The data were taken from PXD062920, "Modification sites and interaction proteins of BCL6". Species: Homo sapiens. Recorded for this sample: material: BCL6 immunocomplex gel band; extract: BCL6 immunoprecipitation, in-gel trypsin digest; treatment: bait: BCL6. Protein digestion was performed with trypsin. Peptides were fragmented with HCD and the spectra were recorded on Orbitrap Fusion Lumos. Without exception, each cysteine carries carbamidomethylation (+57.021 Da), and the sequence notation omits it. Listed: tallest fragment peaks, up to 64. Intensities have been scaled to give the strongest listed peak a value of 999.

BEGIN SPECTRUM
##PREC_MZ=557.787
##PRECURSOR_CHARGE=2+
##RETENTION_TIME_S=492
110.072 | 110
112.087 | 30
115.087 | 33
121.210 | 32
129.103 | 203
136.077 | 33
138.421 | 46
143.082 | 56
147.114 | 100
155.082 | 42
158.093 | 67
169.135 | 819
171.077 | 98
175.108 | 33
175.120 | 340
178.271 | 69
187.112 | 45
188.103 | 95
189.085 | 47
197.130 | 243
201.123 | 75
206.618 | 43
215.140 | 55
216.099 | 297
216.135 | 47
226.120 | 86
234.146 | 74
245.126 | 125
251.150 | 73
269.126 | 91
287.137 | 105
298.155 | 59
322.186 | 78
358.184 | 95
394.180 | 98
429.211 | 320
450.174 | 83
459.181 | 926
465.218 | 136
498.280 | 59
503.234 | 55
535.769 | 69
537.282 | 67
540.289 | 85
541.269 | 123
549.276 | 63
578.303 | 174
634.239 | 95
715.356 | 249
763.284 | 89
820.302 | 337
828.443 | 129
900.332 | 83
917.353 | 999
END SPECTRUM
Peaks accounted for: 147.114 y1 +K; 234.146 y2 +S; 394.180 y3 +C; 465.218 y4 +A; 578.303 y5 +L; 715.356 y6 +H; 358.184 y6²⁺; 828.443 y7 +L; 216.099 b2 +NT; 287.137 b3 +A; 537.282 b5 +LH; 129.103 y1-H2O; 216.135 y2-H2O; 269.126 b3-H2O; 188.103 a2; 549.276 precursor-NH3²⁺; 110.072 imm(H)
Potential peptides:
1. NTALHLACSK [99%]
Mods: only the fixed ones | Molecular formula: C46H79N15O15S | Calculated mass: 1113.5601 Da | Share of listed intensity explained: 26% | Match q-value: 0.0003 | Observed mass: 1113.559 Da | Residues whose order the peaks leave open: N1-T2